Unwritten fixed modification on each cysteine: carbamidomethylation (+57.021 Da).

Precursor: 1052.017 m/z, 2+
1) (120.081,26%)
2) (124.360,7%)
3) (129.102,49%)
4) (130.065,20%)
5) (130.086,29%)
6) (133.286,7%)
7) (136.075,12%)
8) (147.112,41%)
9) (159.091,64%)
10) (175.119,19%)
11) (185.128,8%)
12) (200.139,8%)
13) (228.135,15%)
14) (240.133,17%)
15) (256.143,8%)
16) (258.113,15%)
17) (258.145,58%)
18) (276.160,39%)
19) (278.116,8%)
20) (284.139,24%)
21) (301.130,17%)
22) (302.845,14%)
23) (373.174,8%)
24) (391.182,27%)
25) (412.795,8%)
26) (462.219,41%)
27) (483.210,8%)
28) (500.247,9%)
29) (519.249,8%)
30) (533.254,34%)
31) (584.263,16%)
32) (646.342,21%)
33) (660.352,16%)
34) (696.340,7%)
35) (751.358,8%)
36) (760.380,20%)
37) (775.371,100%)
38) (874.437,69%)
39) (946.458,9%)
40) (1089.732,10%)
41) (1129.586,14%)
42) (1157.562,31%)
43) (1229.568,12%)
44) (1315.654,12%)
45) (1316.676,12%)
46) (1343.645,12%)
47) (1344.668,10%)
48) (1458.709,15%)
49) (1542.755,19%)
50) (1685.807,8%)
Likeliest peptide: FQLRDDVPWWNLAADEK (prob. 0.99)
PTMs: none; Chemical formula: C97H139N25O28; Theoretical neutral mass: 2102.0221 Da; Matched intensity: 76%; Cleavages seen: 11 of 16; Protein's organism: Proteus mirabilis; Residues the ladder does not order: F1-D5, P8-W9
Fragment annotation: imm(F) 120.08 | y1-H2O 129.10 | y1-NH3 130.09 | y1 147.11 | imm(W) 159.09 | internal LA 185.13 | internal NL-CO 200.14 | internal NL 228.14 | internal PW-CO 256.14 | y2-H2O 258.15 | y2 276.16 | internal PW 284.14 | internal WN 301.13 | y3-H2O 373.17 | y3 391.18 | y4 462.22 | internal LRDD 500.25 | y5 533.25 | internal PWWN 584.26 | y6 646.34 | b5 660.35 | y7 760.38 | b6 775.37 | b7 874.44 | y8 946.46 | b9 1157.56 | a10 1315.65 | b10 1343.65

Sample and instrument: Species listed for the study: Candida albicans and Proteus mirabilis HI4320. Experimental condition: strain: HI4320; medium: KBM cell culture medium; treatment: none (unconditioned medium); time: 5 h. The protease used was trypsin. Data acquired on Q Exactive HF.